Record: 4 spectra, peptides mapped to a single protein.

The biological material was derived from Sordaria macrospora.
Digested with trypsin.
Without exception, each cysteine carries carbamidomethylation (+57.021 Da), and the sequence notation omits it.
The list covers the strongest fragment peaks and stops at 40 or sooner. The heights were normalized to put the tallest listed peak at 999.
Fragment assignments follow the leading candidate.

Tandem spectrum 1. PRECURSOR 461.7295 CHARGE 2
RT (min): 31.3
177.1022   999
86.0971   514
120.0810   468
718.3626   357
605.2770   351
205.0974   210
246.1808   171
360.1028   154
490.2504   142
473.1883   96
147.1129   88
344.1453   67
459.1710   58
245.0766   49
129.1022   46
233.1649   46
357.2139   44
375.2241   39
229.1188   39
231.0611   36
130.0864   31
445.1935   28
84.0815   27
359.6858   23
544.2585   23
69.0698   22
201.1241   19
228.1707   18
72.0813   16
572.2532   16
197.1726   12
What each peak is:
- imm. V, 72.08
- imm. K-NH3, 84.08
- imm. L/I, 86.10
- imm. F, 120.08
- y1-H2O, 129.10
- y1-NH3, 130.09
- y1, 147.11
- a2, 177.10
- int(ID-CO), 201.12
- b2, 205.10
- y2-H2O, 228.17
- int(ID), 229.12
- int(DD), 231.06
- int(DE), 245.08
- y2, 246.18
- int(IDD), 344.15
- y3-H2O, 357.21
- y6^2, 359.69
- int(DDE), 360.10
- y3, 375.22
- int(DDEV), 459.17
- int(IDDE), 473.19
- y4, 490.25
- y5, 605.28
- y6, 718.36
Best match: GFIDDEVK (0.99)

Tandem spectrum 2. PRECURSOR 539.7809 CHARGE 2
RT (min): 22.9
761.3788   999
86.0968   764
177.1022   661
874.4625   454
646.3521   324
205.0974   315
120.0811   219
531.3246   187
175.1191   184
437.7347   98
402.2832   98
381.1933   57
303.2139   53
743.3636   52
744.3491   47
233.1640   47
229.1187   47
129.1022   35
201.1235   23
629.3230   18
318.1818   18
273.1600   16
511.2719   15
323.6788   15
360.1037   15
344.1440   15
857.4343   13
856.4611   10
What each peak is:
- imm. L/I, 86.10
- imm. F, 120.08
- y1, 175.12
- a2, 177.10
- int(ID-CO), 201.12
- b2, 205.10
- int(ID), 229.12
- y2, 303.21
- b3, 318.18
- y5^2, 323.68
- int(IDD), 344.14
- int(DDE), 360.10
- y6^2, 381.19
- y3, 402.28
- y7^2, 437.73
- y8^2, 511.27
- y4, 531.32
- y5-NH3, 629.32
- y5, 646.35
- y6-H2O, 743.36
- y6-NH3, 744.35
- y6, 761.38
- y7-NH3, 857.43
- y7, 874.46
Best match: GFIDDEVKR (0.99)

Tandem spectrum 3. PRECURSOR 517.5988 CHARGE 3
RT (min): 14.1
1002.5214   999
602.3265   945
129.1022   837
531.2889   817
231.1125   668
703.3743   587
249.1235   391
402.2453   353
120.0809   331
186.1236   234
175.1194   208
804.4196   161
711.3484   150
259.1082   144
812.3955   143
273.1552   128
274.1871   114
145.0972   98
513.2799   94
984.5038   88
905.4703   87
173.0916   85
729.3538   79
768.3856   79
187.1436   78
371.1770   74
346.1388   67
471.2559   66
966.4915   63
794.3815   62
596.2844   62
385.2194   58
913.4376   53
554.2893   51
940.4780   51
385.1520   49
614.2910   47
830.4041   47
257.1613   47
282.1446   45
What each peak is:
- imm. F, 120.08
- int(TA-CO), 145.10
- int(TA), 173.09
- y1, 175.12
- int(GK), 186.12
- a2, 249.12
- y2-NH3, 257.16
- b2-H2O, 259.11
- int(SGK), 273.16
- y2, 274.19
- b3-H2O, 346.14
- y3-NH3, 385.22
- y3, 402.25
- y4-H2O, 513.28
- y4, 531.29
- y5, 602.33
- y6, 703.37
- b7-H2O, 729.35
- y7, 804.42
- b8-H2O, 830.40
- y8, 905.47
- y9-H2O, 984.50
- y9, 1002.52
Best match: EFSGKPTTTAEQVR (0.99)

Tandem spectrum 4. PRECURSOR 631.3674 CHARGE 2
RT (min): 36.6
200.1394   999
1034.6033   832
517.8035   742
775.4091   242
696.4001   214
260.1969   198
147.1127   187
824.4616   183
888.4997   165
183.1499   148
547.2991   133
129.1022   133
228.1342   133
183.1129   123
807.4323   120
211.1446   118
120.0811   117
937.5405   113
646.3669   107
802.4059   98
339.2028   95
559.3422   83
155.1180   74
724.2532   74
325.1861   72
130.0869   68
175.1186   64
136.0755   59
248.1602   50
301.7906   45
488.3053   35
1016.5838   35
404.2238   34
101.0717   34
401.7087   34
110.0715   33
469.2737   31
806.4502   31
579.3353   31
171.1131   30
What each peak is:
- imm. Q, 101.07
- imm. H, 110.07
- y1-H2O, 129.10
- y1-NH3, 130.09
- y1, 147.11
- int(AV), 171.11
- int(LP-CO), 183.15
- a2, 200.14
- int(LP), 211.14
- b2, 228.13
- y2, 260.20
- b3, 325.19
- int(PLQ), 339.20
- y7-NH3^2, 404.22
- y8^2, 469.27
- y4, 488.31
- y9^2, 517.80
- int(PLQHA), 547.30
- y5, 559.34
- int(PLQHAV), 646.37
- y6, 696.40
- y7-H2O, 806.45
- y7-NH3, 807.43
- y7, 824.46
- y8, 937.54
- y9-H2O, 1016.58
- y9, 1034.60
Best match: NLPLQHAVELK (0.99)

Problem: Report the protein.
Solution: Adenylate kinase (ADK1, A0A8S9A1C4).

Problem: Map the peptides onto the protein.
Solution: GFIDDEVK (2-9), GFIDDEVKR (2-10), EFSGKPTTTAEQVR (29-42), NLPLQHAVELK (145-155).

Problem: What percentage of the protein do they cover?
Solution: The peptides include 34 of the 278 residues of the protein (12%).